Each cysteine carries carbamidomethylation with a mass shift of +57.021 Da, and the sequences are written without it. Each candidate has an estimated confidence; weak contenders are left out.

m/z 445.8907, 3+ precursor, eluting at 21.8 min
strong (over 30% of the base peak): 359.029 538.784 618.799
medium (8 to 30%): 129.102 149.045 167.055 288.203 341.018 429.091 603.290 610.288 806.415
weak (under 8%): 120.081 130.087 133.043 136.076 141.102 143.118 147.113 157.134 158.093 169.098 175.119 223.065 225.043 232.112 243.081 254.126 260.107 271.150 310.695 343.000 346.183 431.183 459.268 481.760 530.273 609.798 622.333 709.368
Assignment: VCNRPSYLNGR
Chance of being right: 99%
Chemical formula: C55H90N20O17S
Bonds covered: 9 of 10
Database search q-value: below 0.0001
From protein: Plasminogen (plg, A0A8C4EPU0)
Protein positions: 738-748
Organism: Dicentrarchus labrax
Observed mass: 1334.650 Da
Order taken from the database: N9-G10
Peak annotations:
- 133.04: immonium C(cam)
- 136.08: immonium Y
- 158.09: y1-NH3
- 175.12: y1
- 232.11: a2
- 260.11: b2
- 271.15: internal-NR
- 346.18: y3
- 431.18: internal-CNR
- 459.27: y4
- 481.76: y8++
- 530.27: y9-NH3++
- 538.78: y9++
- 609.80: y10-H2O++
- 618.80: y10++
- 622.33: y5
- 709.37: y6
- 806.42: y7

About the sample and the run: Sample origin: Dicentrarchus labrax. Sample details: material: blood serum. Digestion of the proteins employed trypsin. Spectrometer: Orbitrap Exploris 480.